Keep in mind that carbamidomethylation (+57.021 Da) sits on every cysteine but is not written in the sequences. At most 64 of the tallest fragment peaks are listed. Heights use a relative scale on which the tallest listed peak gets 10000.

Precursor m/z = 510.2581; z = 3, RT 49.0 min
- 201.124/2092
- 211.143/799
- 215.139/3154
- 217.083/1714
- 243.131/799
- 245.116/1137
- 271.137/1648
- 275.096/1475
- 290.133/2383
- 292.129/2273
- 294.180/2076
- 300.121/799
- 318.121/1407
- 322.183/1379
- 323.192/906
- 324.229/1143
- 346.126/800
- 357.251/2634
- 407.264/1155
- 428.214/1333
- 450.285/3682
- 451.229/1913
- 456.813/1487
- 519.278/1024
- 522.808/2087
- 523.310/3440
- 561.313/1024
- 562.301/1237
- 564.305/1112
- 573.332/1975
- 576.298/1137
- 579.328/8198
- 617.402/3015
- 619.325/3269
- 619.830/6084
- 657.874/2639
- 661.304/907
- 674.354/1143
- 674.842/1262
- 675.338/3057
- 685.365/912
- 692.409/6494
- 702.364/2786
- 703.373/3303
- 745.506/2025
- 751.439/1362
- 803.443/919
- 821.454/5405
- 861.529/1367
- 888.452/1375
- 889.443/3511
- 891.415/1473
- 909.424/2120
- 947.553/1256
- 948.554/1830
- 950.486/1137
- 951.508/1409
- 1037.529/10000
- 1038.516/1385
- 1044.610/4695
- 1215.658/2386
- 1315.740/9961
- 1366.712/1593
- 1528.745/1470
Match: YQSLSEELEFRK (0.99)
Mods: none
Monoisotopic mass: 1527.7569 Da
Share of listed intensity explained: 31%
Precursor neutral mass: 1527.752 Da
Residues the ladder does not order: Y1-Q2, S3-L4, F10-K12
Marked peaks: y8 (1037.529); y4 (579.328); y5 (692.409); y6 (821.454); y3 (450.285); y10^2 (619.325); b2 (292.129); y11-17^2 (674.842); y4-17 (562.301); y11-18^2 (674.354); y7 (950.486); y4-18 (561.313); y6-18 (803.443); SEE internal (346.126)

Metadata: The sample derives from Oncorhynchus mykiss. Recorded for this sample: material: posterior intestinal mucosa; treatment: Yersinia ruckeri biotype 2 (A7959-11) bath exposure; time: 3 days post exposure; extract: FASP tryptic digest. Proteins were subjected to digestion with trypsin. Instrument: TripleTOF 5600.